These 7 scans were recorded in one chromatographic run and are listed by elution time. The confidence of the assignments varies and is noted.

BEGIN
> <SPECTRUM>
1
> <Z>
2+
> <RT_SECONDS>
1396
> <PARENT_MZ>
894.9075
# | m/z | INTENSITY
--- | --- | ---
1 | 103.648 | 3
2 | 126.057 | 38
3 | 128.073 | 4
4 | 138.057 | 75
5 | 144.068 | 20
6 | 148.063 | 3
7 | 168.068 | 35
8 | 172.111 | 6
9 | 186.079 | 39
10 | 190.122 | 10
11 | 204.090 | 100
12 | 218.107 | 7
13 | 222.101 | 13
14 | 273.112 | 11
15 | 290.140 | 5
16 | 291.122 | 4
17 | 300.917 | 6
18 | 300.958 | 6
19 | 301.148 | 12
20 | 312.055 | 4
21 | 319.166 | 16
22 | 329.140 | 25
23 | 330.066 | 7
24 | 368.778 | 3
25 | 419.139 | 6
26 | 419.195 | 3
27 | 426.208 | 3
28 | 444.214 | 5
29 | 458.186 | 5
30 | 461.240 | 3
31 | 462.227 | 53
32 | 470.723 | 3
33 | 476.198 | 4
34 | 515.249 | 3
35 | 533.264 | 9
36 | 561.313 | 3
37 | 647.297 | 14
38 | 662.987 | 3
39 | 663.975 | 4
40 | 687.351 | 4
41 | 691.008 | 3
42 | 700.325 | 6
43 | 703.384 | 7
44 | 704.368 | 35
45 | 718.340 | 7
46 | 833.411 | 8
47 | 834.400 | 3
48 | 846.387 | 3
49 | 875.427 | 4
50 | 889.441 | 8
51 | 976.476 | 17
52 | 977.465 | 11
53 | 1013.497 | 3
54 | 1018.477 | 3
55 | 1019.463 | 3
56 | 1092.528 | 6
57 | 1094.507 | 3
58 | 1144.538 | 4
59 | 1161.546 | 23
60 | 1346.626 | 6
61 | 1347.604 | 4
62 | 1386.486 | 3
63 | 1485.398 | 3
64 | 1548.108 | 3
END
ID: no confident match

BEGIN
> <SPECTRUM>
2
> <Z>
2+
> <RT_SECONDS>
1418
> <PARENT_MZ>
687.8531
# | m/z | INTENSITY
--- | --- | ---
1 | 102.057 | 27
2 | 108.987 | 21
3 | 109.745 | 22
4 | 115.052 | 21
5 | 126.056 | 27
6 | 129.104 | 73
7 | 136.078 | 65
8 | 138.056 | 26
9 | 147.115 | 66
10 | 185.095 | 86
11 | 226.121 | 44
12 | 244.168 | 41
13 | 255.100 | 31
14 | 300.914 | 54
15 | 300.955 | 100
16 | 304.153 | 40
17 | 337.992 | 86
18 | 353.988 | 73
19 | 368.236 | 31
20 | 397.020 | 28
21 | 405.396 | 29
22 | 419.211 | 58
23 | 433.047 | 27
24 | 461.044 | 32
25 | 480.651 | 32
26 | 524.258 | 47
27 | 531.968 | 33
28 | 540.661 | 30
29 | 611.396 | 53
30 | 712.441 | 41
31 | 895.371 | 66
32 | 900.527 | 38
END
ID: no peptide assigned

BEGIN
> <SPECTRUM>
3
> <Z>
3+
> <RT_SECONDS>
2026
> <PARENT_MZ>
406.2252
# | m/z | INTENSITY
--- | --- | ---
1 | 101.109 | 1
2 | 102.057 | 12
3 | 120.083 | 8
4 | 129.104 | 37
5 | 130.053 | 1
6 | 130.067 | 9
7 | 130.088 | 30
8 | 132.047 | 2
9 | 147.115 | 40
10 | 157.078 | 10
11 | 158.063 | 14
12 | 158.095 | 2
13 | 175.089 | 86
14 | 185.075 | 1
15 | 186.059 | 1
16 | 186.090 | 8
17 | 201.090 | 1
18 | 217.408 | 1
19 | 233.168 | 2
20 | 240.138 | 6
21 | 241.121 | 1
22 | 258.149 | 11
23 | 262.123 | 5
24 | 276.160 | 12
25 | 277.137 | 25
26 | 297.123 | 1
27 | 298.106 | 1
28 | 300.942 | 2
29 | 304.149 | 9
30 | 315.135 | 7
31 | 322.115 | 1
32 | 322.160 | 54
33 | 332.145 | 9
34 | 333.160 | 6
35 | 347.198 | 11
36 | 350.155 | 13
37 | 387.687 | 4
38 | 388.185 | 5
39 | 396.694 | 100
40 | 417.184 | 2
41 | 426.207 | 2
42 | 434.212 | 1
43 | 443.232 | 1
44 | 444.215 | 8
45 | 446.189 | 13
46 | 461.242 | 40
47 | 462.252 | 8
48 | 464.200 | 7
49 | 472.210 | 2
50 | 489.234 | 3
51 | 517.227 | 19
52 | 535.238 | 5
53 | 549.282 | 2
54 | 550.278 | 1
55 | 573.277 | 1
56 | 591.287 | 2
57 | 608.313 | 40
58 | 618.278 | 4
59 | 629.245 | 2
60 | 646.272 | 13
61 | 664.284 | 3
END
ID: not identified

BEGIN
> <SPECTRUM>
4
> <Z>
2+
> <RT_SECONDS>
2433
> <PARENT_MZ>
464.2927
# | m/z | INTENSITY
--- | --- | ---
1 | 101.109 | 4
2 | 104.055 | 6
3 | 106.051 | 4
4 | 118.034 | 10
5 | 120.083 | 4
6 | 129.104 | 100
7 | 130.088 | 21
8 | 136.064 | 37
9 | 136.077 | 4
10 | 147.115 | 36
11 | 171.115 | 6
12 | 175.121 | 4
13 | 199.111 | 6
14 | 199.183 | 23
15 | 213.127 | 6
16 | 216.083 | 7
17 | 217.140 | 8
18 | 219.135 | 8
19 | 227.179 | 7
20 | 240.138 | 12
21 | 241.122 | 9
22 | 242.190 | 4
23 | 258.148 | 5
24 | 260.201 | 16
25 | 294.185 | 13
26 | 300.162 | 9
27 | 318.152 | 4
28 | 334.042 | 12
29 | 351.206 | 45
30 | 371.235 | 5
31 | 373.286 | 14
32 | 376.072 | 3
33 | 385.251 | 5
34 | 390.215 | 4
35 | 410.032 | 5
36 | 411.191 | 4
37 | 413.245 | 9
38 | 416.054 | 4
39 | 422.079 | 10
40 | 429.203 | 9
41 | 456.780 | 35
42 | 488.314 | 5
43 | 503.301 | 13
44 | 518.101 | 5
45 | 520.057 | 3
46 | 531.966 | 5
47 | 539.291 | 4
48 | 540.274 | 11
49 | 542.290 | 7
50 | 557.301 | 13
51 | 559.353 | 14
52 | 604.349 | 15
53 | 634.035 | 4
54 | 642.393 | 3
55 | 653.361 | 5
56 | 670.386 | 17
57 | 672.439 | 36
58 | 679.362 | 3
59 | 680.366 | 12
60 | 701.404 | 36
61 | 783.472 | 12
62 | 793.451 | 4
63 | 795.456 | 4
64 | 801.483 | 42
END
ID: LLPTIQSR, probable
Error: +17.2 ppm
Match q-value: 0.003
Residues whose order the peaks leave open: Q6-S7
Matched peaks:
y6++: 351.206
y6+: 701.404
a2+: 199.183
y5+: 604.349
y4+: 503.301
b2+: 227.179
y3+: 390.215
y1+: 175.121

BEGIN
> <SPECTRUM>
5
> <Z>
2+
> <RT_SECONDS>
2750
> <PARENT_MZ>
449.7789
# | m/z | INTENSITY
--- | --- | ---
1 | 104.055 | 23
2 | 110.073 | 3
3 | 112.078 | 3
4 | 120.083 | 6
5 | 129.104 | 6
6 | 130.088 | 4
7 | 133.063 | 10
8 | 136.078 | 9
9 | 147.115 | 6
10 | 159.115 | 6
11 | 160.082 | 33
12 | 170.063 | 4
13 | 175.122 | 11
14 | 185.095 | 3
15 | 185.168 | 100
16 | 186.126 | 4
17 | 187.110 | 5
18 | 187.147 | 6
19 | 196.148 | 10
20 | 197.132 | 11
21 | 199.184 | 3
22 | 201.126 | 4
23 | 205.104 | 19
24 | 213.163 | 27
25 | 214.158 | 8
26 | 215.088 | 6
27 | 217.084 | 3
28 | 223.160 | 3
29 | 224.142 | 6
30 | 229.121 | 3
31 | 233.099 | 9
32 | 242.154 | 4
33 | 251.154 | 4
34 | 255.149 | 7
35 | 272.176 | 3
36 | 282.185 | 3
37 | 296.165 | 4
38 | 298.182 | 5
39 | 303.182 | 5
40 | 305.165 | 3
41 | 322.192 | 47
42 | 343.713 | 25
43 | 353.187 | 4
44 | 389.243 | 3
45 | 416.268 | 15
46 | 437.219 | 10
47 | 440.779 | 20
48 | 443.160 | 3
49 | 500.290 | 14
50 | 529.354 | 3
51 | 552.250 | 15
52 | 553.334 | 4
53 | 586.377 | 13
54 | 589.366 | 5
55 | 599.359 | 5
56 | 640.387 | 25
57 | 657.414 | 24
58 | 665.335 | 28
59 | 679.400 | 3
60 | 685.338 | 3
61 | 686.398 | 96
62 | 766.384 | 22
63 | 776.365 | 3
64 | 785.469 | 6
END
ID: unknown

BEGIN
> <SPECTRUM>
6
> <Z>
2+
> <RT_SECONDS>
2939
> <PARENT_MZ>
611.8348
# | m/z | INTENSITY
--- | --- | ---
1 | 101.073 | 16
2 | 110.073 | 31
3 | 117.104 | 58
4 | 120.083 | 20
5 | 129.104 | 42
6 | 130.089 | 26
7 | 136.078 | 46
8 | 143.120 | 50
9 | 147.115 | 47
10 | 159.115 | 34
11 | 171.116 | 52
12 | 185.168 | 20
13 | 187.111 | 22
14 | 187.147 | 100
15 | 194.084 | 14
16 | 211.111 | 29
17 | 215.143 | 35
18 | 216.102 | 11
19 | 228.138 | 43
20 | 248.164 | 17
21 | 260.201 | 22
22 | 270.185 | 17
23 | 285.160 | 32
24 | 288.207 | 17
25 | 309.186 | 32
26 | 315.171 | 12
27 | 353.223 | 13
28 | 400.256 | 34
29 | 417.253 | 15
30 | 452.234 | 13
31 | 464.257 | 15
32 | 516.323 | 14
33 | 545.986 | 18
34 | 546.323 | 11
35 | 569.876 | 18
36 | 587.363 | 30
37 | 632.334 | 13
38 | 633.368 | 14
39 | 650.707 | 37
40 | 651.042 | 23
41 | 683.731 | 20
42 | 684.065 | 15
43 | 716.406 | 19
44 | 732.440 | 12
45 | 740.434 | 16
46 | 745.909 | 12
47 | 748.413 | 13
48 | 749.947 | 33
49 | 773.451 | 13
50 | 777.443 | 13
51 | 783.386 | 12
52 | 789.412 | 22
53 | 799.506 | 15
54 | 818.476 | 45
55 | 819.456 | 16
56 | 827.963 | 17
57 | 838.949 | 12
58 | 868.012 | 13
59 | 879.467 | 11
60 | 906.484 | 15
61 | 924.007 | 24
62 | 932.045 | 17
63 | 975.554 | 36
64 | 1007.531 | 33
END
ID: none found

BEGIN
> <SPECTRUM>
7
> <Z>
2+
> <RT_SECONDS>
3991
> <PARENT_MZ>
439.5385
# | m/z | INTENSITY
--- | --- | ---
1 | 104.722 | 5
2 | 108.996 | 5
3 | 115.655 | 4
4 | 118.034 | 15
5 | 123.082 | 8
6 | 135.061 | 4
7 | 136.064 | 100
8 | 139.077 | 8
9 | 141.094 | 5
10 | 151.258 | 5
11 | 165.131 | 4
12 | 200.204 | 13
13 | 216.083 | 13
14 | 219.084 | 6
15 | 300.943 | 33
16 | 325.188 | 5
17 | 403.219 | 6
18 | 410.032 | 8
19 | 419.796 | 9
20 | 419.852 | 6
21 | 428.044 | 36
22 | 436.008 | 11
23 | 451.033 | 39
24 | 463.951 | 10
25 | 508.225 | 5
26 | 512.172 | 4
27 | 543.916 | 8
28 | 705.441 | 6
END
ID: unidentified

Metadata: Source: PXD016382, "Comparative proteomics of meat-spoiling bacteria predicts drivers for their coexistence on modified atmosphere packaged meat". Conditions of this sample: material: bacterial cells; medium: meat simulation medium; time: exponential growth phase. Proteolysis was carried out with trypsin. Acquisition: HCD on Q Exactive HF-X.